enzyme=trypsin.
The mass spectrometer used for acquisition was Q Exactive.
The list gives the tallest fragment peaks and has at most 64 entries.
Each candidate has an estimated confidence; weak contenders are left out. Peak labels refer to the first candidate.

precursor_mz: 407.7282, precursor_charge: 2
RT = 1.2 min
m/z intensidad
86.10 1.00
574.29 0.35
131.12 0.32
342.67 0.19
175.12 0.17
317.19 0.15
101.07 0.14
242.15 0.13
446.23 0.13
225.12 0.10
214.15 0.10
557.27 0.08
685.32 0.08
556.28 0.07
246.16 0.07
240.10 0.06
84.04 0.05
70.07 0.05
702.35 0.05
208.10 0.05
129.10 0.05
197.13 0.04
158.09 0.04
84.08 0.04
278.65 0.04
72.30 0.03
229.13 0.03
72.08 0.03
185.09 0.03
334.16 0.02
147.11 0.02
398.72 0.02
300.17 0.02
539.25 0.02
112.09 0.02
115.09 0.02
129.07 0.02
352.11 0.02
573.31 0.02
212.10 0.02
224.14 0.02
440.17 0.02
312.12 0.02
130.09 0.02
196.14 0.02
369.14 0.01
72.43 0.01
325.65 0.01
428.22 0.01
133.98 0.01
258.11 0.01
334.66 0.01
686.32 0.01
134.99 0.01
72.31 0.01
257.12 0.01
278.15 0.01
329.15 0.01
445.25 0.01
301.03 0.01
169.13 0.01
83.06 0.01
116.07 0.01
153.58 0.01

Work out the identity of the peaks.
mz,ion
175.12,y1 +R
246.16,y2 +A
317.19,y3 +A
445.25,y4 +Q
573.31,y5 +Q
242.15,b2 +QL
158.09,y1-NH3
229.13,y2-NH3
300.17,y3-NH3
428.22,y4-NH3
556.28,y5-NH3
278.65,y5-NH3++
224.14,b2-H2O
225.12,b2-NH3
101.07,a1
214.15,a2
398.72,parent-H2O++
257.12,internal QQ
84.04,imm. Q-NH3
86.10,imm. L/I
112.09,imm. R-NH3

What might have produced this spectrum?
QLQQAAR (confidence 99%)

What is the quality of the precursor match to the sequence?
The calculated value is m/z 407.7301, and the resulting error is -4.7 ppm.

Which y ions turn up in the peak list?
y1, y2, y3, y4 and y5.

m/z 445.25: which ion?
The m/z 445.25 peak is y4, meaning the last 4 residues (QAAR), charge 1+.